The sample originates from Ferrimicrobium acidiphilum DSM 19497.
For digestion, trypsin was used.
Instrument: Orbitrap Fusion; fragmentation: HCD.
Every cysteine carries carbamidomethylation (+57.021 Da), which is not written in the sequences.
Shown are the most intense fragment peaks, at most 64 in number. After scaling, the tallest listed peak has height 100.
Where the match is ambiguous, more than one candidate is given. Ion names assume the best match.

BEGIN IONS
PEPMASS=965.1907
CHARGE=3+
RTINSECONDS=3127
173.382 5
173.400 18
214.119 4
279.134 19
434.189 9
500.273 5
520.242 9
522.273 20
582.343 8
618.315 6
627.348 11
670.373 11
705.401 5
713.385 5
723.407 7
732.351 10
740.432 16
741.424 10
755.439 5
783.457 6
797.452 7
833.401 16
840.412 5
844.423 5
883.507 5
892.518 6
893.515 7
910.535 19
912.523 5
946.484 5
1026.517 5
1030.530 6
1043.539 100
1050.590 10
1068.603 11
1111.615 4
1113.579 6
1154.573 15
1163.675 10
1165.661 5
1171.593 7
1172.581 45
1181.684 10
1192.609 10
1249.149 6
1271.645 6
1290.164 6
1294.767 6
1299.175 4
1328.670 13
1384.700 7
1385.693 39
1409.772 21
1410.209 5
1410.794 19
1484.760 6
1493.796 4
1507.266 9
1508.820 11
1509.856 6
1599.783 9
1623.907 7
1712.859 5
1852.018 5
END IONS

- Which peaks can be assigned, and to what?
    434.19 y4
  618.32 y6 +AL
  732.35 y7 +N
  833.40 y8 +T
  946.48 y9 +L
  1043.54 y10 +P
  522.27 y10^2+
  1172.58 y11 +Q(+0.98)
  1271.65 y12 +V
  1328.67 y13 +G
  1385.69 y14 +G
  1484.76 y15 +V
  1599.78 y16 +D
  1712.86 y17 +L
  627.35 b6
  740.43 b7 +L
  797.45 b8 +G
  910.54 b9 +L
  1068.60 b11 +GT
  1181.68 b12 +I
  1294.77 b13 +L
  1026.52 y10-17
  1154.57 y11-18
  723.41 b7-17
  892.52 b9-18
  893.52 b9-17
  1050.59 b11-18
  1163.68 b12-18
  214.12 int. VGG

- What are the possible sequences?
  LGQSQLLGLGTILDVGGVQ(+0.98)PLTNALN(+0.98)DGK (0.98)

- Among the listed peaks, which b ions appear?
  b6, b7, b8, b9, b11, b12 and b13.

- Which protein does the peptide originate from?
  D-alanyl-D-alanine carboxypeptidase (FEAC_08450, A0A0D8FWD0), residues 289 to 317.